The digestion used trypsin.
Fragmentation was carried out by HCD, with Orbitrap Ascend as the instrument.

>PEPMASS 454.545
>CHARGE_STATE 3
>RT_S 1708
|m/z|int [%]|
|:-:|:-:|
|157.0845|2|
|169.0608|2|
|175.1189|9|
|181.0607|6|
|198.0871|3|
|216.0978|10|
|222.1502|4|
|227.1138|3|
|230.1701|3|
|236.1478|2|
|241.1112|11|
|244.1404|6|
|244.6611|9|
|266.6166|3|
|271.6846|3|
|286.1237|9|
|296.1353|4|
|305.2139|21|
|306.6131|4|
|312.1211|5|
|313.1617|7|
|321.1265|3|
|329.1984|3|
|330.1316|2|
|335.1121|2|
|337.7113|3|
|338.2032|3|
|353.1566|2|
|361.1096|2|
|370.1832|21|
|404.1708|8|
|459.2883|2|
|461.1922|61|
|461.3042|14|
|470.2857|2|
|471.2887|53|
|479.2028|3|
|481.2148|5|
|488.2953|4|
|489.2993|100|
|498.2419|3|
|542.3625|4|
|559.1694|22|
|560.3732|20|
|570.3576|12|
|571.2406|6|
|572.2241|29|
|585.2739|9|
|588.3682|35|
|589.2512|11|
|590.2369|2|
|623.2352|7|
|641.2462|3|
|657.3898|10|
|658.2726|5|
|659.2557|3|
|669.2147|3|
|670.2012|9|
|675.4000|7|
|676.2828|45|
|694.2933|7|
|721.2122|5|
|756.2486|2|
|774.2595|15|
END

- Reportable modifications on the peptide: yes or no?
  Yes, record a TMTpro tag on the N-terminus, carbamidomethylation on C7 and phosphorylation on S8.

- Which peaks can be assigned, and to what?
  489.2993: b2
461.1922: y4-H3PO4
471.2887: b2-H2O
676.2828: y6-H3PO4
588.3682: b3
559.1694: y4
305.2139: tag ion
560.3732: a3
774.2595: y6
461.3042: a2
570.3576: b3-H2O
589.2512: y5-H3PO4
216.0978: int SQ
657.3898: b4-H2O
670.2012: y5-NH3
175.1189: y1
404.1708: y3-H3PO4
675.4000: b4
244.1404: y2-H3PO4
669.2147: y5-H2O
198.0871: int SQ-H2O
756.2486: y6-H2O
335.1121: y5-H2O++

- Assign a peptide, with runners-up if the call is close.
  (tmtpro)-PSVSQGC(cam)S(ph)R
Match confidence: 99%
Alternative assignments: n/a

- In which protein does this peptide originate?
  CLIP-associating protein 2 (CLASP2, O75122), residues 522 to 530.

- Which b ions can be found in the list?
  b2, b3 and b4.

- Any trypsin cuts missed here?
  The peptide contains none.

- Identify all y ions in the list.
  y1, y4 and y6.